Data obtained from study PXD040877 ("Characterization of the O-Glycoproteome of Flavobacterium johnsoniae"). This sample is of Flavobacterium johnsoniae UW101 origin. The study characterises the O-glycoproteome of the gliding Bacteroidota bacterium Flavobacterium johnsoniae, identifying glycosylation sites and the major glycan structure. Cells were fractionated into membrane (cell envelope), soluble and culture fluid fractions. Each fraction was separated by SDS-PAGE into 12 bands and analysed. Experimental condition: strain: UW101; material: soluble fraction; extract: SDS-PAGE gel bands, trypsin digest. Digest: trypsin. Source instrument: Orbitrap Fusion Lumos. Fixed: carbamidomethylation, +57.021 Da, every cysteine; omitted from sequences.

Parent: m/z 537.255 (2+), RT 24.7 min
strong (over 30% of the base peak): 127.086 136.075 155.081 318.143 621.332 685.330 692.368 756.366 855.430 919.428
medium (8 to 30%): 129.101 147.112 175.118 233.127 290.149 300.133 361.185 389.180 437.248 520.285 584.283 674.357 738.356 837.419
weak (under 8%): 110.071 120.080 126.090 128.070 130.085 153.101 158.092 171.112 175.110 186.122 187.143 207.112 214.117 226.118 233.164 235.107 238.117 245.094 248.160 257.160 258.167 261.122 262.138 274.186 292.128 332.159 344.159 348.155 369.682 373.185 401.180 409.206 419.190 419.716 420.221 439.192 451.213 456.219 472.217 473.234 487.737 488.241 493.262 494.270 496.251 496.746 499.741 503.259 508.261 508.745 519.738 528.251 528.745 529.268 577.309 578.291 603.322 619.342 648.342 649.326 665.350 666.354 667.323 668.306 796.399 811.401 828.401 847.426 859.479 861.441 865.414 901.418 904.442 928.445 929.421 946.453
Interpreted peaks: y1 = 175.118, y2 = 274.186, y3 = 437.248, y4 = 584.283, y5 = 685.330, y6 = 756.366, y7 = 919.428, y8^2 = 508.745, b2 = 155.081, b3 = 318.143, b4 = 389.180, y1-NH3 = 158.092, y2-NH3 = 257.160, y3-NH3 = 420.221, y4-CH4SO = 520.285, y5-CH4SO = 621.332, y5-H2O = 667.323, y5-NH3 = 668.306, y6-CH4SO = 692.368, y6-H2O = 738.356, y6-H2O^2 = 369.682, y7-CH4SO = 855.430, y7-H2O = 901.418, y7-H2O^2 = 451.213, y8-H2O^2 = 499.741, b3-H2O = 300.133, b5-H2O = 472.217, a2 = 127.086, a3 = 290.149, a4 = 361.185, precursor-H2O^2 = 528.251, precursor-NH3^2 = 528.745, int YA-CO = 207.112, int PY-CO = 233.127, int YA = 235.107, int PY = 261.122, int PYA = 332.159, imm. Y = 136.075
Possible peptides:
#1 GPYATM(ox)YVR (secure, 99%)
Modifications: oxidation on M6 | Elemental formula: C48H72N12O14S | Matched intensity: 82% | Bonds covered: 8 of 8 | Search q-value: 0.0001 | Species: Flavobacterium johnsoniae | Order not fixed by the main ion series: none